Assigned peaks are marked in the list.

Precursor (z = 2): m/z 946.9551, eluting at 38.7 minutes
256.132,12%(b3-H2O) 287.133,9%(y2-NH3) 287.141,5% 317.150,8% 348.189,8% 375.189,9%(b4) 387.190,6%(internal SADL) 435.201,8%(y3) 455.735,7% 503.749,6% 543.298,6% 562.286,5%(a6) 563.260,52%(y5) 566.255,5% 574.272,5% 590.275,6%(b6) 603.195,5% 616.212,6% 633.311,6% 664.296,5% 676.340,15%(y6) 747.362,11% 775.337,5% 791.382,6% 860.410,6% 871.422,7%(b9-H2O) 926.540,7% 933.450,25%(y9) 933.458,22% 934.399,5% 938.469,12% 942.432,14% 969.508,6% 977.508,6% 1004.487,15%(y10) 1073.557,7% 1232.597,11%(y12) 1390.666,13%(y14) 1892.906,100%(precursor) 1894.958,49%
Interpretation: SSVTQSADLAGEAIGAMER (confidence 0.99)
PTMs: none
Mass error: +0.6 ppm
Intensity explained: 56%
Bonds covered: 9 of 18
Protein's organism: Caulobacter vibrioides

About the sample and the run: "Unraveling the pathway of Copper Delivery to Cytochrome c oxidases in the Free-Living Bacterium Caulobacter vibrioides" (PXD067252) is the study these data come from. The sample was prepared from Caulobacter vibrioides NA1000. The sample: strain: NA1000; material: whole cells. The peptides come from proteins digested with trypsin. Instrument of acquisition: timsTOF Pro.